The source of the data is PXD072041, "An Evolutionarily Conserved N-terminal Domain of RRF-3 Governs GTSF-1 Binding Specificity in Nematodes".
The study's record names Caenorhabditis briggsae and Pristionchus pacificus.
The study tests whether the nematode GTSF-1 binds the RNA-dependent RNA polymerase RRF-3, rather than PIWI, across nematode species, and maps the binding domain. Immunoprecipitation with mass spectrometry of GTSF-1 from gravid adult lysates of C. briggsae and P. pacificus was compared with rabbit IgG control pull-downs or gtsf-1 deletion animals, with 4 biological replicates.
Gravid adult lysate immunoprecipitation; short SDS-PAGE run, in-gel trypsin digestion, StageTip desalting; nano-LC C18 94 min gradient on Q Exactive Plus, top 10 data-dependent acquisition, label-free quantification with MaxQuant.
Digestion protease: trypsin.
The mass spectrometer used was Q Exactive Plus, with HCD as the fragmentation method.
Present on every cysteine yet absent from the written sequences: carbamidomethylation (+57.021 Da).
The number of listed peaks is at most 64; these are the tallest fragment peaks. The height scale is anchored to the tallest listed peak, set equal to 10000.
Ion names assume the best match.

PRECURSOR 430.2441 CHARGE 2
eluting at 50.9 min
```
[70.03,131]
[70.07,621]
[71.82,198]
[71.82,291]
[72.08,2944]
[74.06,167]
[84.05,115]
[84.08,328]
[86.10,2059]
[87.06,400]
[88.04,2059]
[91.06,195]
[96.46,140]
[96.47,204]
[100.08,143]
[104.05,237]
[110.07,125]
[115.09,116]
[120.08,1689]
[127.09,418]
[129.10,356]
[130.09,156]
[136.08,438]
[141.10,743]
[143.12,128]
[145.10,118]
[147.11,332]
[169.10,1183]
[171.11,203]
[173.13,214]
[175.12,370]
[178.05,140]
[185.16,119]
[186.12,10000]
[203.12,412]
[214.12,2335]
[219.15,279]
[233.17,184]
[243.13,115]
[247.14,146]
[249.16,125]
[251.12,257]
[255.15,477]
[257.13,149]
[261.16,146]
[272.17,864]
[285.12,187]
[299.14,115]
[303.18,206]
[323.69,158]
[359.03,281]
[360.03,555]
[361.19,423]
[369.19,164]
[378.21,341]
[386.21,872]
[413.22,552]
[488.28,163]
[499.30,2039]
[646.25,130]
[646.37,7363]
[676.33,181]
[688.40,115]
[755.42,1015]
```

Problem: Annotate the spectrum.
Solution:
  175.12 y1 +R
  272.17 y2 +P
  386.21 y3 +N
  499.30 y4 +L
  646.37 y5 +F
  323.69 y5++
  214.12 b2 +NV
  361.19 b3 +F
  255.15 y2-NH3
  369.19 y3-NH3
  87.06 a1
  186.12 a2
  219.15 int VF-CO
  233.17 int FL-CO
  247.14 int VF
  261.16 int FL
  70.07 imm P
  72.08 imm V
  86.10 imm L/I
  120.08 imm F

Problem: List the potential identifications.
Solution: NVFLNPR
Confidence in the match: 98%